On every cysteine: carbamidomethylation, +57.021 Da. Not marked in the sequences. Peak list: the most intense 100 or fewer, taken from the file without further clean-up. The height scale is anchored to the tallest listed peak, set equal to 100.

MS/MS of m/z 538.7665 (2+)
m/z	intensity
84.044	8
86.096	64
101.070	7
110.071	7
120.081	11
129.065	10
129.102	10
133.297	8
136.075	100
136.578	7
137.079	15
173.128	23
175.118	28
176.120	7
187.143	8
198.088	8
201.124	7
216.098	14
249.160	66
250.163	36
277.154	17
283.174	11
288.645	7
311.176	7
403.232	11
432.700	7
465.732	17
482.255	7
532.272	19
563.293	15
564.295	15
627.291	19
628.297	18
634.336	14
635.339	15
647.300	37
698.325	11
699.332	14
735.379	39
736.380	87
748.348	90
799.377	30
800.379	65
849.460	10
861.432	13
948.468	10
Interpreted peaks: y1 (175.118), y3 (403.232), y4 (532.272), y5 (647.300), y6 (748.348), y7 (861.432), y8 (948.468), b2 (129.065), b3 (216.098), y8-H2O(2+) (465.732), b3-H2O (198.088), b4-H2O (311.176), a2 (101.070), immonium E-H2O (84.044), immonium L/I (86.096), y1+i (176.120)
Proposed sequence: AGSLTDELDR (99%)
Molecular formula: C43H73N13O19
Mass error: +3.6 ppm
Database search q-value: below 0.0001
From protein: Uncharacterized protein (TGME49_266435, S8G7E2)
Organism: Toxoplasma gondii
Measured neutral mass: 1075.518 Da

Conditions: The sample analysed here came from Toxoplasma gondii ME49. The sample: strain: ME49; extract: in-gel tryptic digest. Protease used: trypsin. Acquisition was done on Orbitrap Eclipse.